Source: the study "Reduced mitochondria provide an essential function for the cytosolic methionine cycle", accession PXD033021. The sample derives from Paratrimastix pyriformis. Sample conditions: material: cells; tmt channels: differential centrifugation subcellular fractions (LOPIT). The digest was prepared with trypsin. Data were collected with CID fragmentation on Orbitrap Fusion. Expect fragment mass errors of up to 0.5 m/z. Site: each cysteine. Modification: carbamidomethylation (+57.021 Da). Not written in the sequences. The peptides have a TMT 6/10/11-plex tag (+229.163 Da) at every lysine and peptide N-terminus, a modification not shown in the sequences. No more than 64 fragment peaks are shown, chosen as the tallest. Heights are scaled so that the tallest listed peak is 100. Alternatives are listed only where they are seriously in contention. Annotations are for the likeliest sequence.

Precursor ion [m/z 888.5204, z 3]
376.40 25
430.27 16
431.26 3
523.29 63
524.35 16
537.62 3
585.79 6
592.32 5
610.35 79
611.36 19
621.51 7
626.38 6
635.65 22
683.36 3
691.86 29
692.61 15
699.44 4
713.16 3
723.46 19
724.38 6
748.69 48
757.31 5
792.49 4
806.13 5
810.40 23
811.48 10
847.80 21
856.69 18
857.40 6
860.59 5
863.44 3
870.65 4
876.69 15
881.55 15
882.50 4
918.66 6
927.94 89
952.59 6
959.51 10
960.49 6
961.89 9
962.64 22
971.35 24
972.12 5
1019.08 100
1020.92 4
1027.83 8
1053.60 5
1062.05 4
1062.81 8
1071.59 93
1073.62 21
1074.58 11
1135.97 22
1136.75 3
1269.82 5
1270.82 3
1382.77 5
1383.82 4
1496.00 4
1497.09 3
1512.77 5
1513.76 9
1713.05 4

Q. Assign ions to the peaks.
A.
* 376.40 = y1
* 430.27 = b2
* 431.26 = b2 isotope
* 523.29 = y2
* 524.35 = y2 isotope
* 592.32 = y3-H2O
* 610.35 = y3
* 611.36 = y3 isotope
* 626.38 = b4
* 635.65 = b10++
* 691.86 = b11++
* 723.46 = y4
* 724.38 = y4 isotope
* 748.69 = b12++
* 792.49 = y5-H2O
* 806.13 = b13++
* 810.40 = y5
* 811.48 = y5 isotope
* 856.69 = b14++
* 860.59 = b6
* 863.44 = y6-H2O
* 881.55 = y6
* 882.50 = y6 isotope
* 918.66 = b16-H2O++
* 927.94 = b16++
* 952.59 = y7
* 959.51 = b7
* 960.49 = b7 isotope
* 971.35 = b17++
* 1019.08 = b18-H2O++ or y17++
* 1027.83 = b18++
* 1053.60 = y8
* 1062.05 = b19-H2O++
* 1071.59 = b19++
* 1073.62 = b8
* 1074.58 = b8 isotope
* 1269.82 = b10
* 1270.82 = b10 isotope
* 1382.77 = b11
* 1383.82 = b11 isotope
* 1496.00 = b12
* 1497.09 = b12 isotope

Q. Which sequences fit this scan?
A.
#1 TVPVSFVNPVLLDTAASLSFK, probability 99%

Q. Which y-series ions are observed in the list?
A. y1, y2, y3, y4, y5, y6, y7 and y8.